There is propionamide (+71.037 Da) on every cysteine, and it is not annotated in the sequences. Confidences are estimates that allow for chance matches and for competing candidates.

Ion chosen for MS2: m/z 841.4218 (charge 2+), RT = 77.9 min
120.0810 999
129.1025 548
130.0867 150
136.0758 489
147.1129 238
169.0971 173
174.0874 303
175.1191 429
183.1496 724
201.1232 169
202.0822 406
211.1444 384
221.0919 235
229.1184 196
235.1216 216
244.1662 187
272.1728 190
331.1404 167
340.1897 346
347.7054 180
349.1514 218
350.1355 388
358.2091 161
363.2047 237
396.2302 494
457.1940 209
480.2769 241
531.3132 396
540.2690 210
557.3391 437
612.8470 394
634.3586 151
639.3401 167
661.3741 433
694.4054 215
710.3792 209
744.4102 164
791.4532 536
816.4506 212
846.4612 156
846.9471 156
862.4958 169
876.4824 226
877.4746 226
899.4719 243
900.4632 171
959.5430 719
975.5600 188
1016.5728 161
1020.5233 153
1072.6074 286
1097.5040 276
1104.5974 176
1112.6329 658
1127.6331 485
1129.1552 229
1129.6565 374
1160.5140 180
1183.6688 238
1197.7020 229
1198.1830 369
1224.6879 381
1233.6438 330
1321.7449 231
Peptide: YGEVEEVEILYNPK
How sure: 0.99
Calculated monoisotopic mass: 1680.8247 Da; Bonds covered: 10 of 13; From protein: Histone-lysine N-methyltransferase SETD1B (SETD1B, Q9UPS6); Residues: 126-139; Protein's organism: Homo sapiens
Peak identities: 147.1129: y1 | 244.1662: y2 | 358.2091: y3 | 634.3586: y5 | 876.4824: y7 | 975.5600: y8 | 1104.5974: y9 | 1233.6438: y10 | 221.0919: b2 | 350.1355: b3 | 129.1025: y1-H2O | 130.0867: y1-NH3 | 136.0758: imm(Y)

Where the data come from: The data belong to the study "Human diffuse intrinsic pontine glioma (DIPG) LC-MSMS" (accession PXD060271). This one is from Homo sapiens. Digestion: trypsin. Acquisition: HCD on Q Exactive HF.